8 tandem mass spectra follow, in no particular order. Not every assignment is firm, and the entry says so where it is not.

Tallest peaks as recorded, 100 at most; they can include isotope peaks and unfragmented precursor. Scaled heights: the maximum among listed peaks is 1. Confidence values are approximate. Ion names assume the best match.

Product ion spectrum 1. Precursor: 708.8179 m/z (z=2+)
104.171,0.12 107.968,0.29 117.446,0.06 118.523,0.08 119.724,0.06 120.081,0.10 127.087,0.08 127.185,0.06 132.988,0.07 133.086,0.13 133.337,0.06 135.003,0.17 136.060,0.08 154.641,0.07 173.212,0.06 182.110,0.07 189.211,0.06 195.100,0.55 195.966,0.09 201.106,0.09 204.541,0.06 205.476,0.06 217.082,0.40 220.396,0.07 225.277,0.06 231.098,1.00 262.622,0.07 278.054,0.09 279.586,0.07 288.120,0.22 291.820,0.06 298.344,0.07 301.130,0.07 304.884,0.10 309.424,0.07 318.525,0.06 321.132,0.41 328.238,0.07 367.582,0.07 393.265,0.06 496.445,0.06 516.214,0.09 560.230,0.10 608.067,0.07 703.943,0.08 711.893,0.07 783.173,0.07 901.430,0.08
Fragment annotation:
  231.098 y2 +PD
  288.120 y3 +G
  516.214 y5 +PM
  301.130 b2 +HY
  560.230 b4 +C(cam)V
  901.430 b7 +ILD
Peptide: HYC(cam)VILDPMGPD
Estimated confidence: 70%

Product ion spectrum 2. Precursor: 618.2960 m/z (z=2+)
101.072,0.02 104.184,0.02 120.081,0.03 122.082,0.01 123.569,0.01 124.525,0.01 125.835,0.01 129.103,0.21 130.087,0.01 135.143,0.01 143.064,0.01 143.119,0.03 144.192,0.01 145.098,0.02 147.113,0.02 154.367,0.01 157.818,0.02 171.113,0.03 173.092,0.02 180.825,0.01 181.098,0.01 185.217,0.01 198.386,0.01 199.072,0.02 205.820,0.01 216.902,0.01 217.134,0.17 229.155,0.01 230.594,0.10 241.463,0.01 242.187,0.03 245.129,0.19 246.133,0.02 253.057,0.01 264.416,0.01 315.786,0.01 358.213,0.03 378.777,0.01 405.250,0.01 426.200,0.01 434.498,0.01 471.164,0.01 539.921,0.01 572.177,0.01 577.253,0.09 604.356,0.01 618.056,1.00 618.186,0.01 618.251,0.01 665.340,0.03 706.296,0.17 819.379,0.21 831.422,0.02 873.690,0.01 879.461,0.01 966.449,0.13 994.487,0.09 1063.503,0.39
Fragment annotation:
  577.253 y5
  706.296 y6 +E
  966.449 y8 +FI
  1063.503 y9 +P
  173.092 b2 +AT
  819.379 b7
  145.098 a2
  217.134 internal PF-CO
  245.129 internal PF
  358.213 internal PFI
  120.081 imm(F)
  246.133 internal PF 13C
Peptide: ATPFIEC(cam)NGGR(me)
Estimated confidence: 85%

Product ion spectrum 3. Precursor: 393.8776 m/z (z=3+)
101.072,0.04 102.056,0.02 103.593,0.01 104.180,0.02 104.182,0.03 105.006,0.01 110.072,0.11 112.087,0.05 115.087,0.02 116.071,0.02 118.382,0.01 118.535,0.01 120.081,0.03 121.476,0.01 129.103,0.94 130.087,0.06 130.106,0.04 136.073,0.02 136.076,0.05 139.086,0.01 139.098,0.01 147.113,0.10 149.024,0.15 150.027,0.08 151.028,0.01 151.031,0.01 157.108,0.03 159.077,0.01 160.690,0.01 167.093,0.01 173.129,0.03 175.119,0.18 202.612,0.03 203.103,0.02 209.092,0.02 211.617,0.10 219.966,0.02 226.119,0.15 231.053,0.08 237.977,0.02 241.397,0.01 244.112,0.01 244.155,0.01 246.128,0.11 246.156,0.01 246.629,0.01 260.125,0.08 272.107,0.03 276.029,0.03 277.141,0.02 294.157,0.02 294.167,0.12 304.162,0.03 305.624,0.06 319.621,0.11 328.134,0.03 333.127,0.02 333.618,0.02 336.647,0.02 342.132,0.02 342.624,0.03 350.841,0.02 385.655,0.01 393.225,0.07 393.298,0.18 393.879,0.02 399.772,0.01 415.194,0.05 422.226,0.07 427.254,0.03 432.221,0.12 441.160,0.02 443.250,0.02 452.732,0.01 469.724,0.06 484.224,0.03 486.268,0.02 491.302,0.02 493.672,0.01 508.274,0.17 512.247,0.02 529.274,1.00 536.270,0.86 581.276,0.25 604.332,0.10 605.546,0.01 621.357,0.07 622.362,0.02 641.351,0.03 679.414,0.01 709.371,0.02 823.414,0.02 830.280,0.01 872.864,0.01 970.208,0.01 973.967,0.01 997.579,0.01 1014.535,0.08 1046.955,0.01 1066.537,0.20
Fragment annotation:
  147.113 y1 +K
  484.224 y3 +C(pam)Y
  581.276 y4 +P
  709.371 y5 +K
  823.414 y6 +N
  469.724 y7^2+ +D
  1066.537 y8 +K
  129.103 y1-H2O
  130.087 y1-NH3
  393.879 precursor^3+
  136.076 imm(Y)
  130.106 y1-H2O 13C
Peptide: LKDNKPC(pam)YK
Estimated confidence: 40%

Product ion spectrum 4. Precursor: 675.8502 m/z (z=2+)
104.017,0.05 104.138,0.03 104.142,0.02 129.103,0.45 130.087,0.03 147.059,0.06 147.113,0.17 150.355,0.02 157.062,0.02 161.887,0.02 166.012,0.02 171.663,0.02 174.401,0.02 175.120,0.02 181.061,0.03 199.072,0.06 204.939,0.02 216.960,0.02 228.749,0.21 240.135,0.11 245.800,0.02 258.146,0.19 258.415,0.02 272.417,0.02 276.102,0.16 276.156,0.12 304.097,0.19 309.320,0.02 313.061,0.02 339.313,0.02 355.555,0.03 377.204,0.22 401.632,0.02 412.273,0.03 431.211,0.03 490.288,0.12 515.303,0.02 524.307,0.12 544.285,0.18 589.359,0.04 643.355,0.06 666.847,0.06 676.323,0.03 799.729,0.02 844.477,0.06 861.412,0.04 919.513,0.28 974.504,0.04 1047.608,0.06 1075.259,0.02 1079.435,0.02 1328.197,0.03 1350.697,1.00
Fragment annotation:
  147.113 y1 +K
  276.156 y2 +E
  377.204 y3 +T
  490.288 y4 +L
  589.359 y5 +V
  919.513 y9
  1047.608 y10 +K
  524.307 y10^2+
  304.097 b2 +C(cam)E(me)
  861.412 b8
  431.211 b8^2+
  974.504 b9 +L
  129.103 y1-H2O
  130.087 y1-NH3
  258.146 y2-H2O
  844.477 y8-H2O
  515.303 y10-H2O^2+
  276.102 a2
  666.847 precursor-H2O^2+
  1350.697 precursor
Peptide: C(cam)E(me)KGTTAVLTEK
Estimated confidence: 90%

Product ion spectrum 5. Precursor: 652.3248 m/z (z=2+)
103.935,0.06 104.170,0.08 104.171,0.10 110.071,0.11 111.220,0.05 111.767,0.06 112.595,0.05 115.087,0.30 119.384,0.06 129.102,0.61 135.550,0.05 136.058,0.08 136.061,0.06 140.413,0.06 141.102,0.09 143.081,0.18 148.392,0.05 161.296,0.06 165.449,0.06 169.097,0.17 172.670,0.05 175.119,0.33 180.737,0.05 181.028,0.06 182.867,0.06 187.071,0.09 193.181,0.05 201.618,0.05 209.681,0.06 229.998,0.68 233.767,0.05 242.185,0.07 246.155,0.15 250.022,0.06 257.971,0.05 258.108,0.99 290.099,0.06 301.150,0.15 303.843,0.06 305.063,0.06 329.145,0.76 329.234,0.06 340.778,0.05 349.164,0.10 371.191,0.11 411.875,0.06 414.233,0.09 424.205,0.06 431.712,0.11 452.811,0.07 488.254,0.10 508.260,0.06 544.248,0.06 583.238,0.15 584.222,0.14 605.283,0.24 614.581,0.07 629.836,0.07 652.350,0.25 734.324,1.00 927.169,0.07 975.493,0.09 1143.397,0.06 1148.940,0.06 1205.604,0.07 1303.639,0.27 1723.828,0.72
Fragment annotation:
  175.119 y1 +R
  349.164 y2 +C(pam)
  605.283 y4 +QQ
  734.324 y5 +E
  431.712 y6^2+ +K
  975.493 y7 +L
  488.254 y7^2+
  143.081 b2 +AA
  258.108 b3 +D
  329.145 b4 +A
  115.087 a2
  301.150 a4
  1303.639 precursor
  187.071 internal AD
  242.185 internal LK
  371.191 internal ADAL
Peptide: AADALKEQQC(pam)R
Estimated confidence: 70%

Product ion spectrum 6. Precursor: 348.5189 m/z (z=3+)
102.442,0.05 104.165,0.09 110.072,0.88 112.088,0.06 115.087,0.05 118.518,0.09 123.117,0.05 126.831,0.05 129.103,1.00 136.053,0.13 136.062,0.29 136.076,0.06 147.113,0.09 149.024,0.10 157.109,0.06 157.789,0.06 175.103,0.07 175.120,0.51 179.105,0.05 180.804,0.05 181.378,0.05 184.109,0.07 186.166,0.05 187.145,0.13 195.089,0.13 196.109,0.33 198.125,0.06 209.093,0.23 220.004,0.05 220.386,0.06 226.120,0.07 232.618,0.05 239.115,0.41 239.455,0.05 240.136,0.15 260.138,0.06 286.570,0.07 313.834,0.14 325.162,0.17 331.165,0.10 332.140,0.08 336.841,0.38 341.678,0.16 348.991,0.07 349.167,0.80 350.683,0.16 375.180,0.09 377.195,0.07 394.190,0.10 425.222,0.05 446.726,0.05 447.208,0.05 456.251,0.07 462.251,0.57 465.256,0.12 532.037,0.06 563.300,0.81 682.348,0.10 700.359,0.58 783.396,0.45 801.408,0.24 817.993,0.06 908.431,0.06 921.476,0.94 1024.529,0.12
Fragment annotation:
  175.120 y1 +R
  462.251 y3 +LC(pam)
  563.300 y4 +T
  700.359 y5 +H
  350.683 y5^2+
  801.408 y6 +T
  465.256 y7^2+ +K
  157.109 y1-H2O
  332.140 y2-NH3
  682.348 y5-H2O
  341.678 y5-H2O^2+
  783.396 y6-H2O
  456.251 y7-H2O^2+
  226.120 b2-NH3
  232.618 b4-NH3^2+
  239.115 internal TH
  110.072 imm(H)
  112.088 imm(R-NH3)
Peptide: NKTHTLC(pam)R
Estimated confidence: 75%

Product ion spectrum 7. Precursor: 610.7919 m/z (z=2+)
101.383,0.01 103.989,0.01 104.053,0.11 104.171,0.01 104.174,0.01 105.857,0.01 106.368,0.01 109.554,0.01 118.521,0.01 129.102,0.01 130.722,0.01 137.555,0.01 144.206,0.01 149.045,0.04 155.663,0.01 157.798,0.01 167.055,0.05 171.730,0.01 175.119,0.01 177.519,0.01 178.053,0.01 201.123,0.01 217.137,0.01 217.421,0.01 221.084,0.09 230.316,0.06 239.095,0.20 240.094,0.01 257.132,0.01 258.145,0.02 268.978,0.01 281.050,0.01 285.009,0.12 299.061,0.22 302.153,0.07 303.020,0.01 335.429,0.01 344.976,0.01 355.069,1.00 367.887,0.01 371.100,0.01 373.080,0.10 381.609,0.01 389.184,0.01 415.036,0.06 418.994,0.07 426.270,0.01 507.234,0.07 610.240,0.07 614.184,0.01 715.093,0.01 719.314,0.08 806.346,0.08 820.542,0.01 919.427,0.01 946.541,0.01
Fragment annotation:
  175.119 y1 +R
  507.234 y4 +GTC(pam)
  719.314 y6 +PD
  806.346 y7 +S
  919.427 y8 +L
  302.153 b3 +LGM
  104.053 imm(M)
Peptide: LGMLSPDGTC(pam)R
Estimated confidence: 35%

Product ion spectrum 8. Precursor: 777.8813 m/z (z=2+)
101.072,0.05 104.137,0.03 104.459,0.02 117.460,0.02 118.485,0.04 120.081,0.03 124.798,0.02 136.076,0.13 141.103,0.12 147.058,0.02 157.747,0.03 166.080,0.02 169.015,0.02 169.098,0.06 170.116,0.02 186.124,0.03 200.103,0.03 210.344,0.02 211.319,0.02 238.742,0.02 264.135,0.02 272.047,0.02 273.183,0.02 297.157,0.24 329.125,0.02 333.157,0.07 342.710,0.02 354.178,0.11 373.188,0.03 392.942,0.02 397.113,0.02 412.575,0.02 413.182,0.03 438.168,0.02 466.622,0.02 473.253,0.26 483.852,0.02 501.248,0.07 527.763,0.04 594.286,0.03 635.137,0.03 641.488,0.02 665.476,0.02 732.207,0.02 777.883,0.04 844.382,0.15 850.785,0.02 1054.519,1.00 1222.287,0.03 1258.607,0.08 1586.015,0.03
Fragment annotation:
  594.286 y6
  844.382 y8 +SY
  1054.519 y10 +PI
  527.763 y10^2+
  1258.607 y12 +GF
  169.098 b2 +PA
  297.157 b3 +Q
  354.178 b4 +G
  501.248 b5 +F
  141.103 a2
  473.253 a5
  777.883 precursor^2+
  200.103 internal AQ
  333.157 internal QGF
  101.072 imm(Q)
  120.081 imm(F)
  136.076 imm(Y)
Peptide: PAQGFPISYSSSGTR
Estimated confidence: 90%

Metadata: Sample source (organism): Mus musculus. The enzyme used for digestion was trypsin. Acquired on Q Exactive HF. The peak lists were processed by MaxQuant, which moves fragments of known charge to their 1+ m/z.